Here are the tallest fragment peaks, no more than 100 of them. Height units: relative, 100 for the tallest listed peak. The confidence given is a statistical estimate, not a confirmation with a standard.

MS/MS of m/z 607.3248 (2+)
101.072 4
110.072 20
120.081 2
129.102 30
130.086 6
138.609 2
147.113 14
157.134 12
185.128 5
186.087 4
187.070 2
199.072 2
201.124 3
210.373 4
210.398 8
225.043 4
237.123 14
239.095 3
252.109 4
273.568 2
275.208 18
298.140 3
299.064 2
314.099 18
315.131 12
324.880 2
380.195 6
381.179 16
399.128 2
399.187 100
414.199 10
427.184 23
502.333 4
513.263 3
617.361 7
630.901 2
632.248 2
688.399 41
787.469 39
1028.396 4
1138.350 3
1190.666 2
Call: TN(-nh3)DLVADQVKK, probability 70%; else something else, probability 30%
Observed mass: 1212.635 Da
Marked peaks: 147.113 is y1+, 275.208 is y2+, 502.333 is y4+, 617.361 is y5+, 688.399 is y6+, 787.469 is y7+, 199.072 is b2+, 314.099 is b3+, 427.184 is b4+, 129.102 is y1-H2O+, 130.086 is y1-NH3+, 399.187 is a4+, 315.131 is int ADQ, 414.199 is int VADQ, 101.072 is imm(Q)

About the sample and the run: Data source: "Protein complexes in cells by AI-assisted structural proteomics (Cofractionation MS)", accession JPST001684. This one is from Bacillus subtilis subsp. subtilis str. 168. The sample: strain: 168. The proteins had been digested by trypsin. Data were collected on Q Exactive.